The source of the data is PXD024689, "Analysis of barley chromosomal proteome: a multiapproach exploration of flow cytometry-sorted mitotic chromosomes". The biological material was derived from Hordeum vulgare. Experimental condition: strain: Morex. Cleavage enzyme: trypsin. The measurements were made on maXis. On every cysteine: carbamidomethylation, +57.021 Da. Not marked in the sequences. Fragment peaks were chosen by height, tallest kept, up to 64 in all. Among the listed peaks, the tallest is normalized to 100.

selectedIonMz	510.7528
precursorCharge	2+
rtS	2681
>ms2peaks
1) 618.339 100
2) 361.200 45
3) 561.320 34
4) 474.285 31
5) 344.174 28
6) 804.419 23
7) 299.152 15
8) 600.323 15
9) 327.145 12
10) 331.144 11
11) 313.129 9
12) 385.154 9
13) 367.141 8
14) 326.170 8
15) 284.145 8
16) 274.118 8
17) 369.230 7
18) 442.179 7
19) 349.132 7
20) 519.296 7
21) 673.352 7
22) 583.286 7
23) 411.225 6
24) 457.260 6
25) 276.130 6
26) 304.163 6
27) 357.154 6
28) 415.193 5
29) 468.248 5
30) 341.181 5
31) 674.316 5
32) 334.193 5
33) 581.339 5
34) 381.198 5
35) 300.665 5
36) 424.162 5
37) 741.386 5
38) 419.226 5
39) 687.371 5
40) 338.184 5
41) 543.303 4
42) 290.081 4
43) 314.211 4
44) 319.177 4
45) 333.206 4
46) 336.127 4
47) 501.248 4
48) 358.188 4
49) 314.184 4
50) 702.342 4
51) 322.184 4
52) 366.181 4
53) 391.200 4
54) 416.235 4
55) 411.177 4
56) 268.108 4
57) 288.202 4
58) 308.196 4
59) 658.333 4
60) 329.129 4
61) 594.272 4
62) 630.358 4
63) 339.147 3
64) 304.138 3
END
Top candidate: ESWGSIWR, probability 99%
Mods: none; Formula: C47H65N13O13; Error: +8.4 ppm; Bonds covered: 5 of 7
Interpreted peaks:
int(SW)	274.118
y5-H2O++	300.665
int(SWG-H2O)	313.129
int(SWG)	331.144
y2-NH3	344.174
y2	361.200
b3-H2O	385.154
b4-H2O	442.179
y3-NH3	457.260
y3	474.285
y4-H2O	543.303
y4	561.320
y5-H2O	600.323
y5	618.339
y6	804.419